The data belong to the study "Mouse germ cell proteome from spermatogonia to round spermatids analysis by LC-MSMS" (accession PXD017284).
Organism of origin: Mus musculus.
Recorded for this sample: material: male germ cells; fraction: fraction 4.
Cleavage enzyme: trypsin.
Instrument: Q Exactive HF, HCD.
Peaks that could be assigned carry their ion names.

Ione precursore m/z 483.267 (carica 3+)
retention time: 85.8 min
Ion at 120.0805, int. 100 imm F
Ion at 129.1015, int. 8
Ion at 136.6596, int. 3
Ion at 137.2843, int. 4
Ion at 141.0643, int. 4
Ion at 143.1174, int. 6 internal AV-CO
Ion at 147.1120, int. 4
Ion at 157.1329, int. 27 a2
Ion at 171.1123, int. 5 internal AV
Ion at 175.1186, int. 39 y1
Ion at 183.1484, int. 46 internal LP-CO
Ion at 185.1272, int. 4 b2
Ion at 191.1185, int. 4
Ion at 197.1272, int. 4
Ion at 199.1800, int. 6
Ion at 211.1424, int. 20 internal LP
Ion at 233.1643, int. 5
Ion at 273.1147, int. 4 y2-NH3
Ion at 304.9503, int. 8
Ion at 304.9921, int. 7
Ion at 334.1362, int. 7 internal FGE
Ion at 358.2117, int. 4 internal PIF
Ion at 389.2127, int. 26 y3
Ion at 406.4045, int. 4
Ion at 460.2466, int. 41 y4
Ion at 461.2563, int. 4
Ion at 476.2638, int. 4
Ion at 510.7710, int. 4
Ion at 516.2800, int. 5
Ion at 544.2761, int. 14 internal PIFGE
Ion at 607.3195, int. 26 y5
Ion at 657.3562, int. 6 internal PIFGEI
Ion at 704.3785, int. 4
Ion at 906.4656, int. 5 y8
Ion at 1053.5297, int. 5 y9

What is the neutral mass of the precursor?
1446.779 Da, where the mass equals 3 times (m/z − 1.00728).

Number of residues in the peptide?
It contains 13 residues.

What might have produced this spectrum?
  ALPIFGEIFAVDR [high]